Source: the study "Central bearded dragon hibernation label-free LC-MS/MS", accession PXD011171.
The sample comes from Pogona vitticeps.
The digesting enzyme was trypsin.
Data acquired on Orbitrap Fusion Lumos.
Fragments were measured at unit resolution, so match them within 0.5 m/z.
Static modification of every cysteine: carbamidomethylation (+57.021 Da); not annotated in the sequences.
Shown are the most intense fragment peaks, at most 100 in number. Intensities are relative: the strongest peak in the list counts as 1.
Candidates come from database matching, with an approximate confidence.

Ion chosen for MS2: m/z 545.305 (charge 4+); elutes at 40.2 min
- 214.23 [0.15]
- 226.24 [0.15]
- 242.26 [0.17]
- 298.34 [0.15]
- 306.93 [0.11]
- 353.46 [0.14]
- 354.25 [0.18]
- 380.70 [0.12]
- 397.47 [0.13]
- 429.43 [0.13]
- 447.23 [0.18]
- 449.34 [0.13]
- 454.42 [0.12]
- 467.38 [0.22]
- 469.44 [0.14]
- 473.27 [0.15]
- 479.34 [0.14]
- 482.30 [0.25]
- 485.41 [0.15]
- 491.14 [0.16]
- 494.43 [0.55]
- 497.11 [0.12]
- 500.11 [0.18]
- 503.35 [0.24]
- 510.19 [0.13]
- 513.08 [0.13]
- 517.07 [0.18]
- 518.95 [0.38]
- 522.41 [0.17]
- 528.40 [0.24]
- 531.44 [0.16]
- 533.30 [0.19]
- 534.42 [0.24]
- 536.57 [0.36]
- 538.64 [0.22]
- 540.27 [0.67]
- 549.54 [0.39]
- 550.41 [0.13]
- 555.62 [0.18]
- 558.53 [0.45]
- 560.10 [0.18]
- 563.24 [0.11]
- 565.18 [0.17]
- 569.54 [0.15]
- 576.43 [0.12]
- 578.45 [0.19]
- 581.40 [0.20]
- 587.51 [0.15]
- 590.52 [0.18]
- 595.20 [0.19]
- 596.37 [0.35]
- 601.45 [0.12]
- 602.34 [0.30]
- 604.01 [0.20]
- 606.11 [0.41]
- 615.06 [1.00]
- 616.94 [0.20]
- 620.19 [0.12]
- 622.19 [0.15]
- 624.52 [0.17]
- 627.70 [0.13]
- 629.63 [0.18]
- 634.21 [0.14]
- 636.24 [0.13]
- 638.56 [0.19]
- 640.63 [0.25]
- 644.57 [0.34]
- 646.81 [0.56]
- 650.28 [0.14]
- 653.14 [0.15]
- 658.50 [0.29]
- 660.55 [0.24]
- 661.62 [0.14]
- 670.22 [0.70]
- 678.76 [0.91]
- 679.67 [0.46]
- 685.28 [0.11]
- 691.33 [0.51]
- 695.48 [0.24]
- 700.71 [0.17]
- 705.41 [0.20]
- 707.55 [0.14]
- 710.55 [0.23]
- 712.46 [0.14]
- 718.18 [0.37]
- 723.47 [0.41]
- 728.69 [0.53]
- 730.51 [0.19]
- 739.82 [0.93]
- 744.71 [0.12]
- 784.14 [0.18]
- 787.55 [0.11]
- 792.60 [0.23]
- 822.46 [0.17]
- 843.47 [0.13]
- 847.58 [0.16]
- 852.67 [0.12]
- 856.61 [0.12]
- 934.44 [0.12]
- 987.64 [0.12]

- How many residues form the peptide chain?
  Residue count: 18.

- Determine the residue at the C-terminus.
  That is lysine (K).

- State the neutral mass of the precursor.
  2177.191 Da; that is (m/z − 1.00728) times 4.

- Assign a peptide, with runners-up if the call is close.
  QLPQQQVQLQEAQVRKEK
Match probability: 0.99

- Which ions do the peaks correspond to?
  y6 787.55 | y8 987.64 | y8^2+ 494.43 | y9^2+ 558.53 | y10^2+ 615.06 | y11^2+ 678.76 | y12^2+ 728.69 | y13^2+ 792.60 | y14^2+ 856.61 | b2 242.26 | b4 467.38 | b5 595.20 | b6 723.47 | b7 822.46 | b10^2+ 596.37 | b6-H2O 705.41

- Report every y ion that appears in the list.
  y6, y8, y9, y10, y11, y12, y13 and y14.